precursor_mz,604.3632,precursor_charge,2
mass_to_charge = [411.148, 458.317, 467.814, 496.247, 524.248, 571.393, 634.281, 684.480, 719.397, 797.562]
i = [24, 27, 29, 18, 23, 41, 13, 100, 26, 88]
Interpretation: GSEHLLLGLLR (99%)
Modifications: none | Formula: C54H94N16O15 | Error: +2.8 ppm | Explained intensity: 72% | Bonds covered: 4 of 10 | Precursor neutral mass: 1206.712 Da | Order not fixed by the main ion series: G1-E3, L7-R11
Marked peaks:
571.393  y5
684.480  y6 +L
797.562  y7 +L
467.814  y8++ +H
524.248  b5

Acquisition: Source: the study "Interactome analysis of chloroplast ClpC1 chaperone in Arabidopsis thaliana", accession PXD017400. The sample derives from Arabidopsis thaliana. The sample: material: rosette leaf, StrepTactin affinity eluate. Enzymatic digestion was performed using trypsin. Instrument = Q Exactive.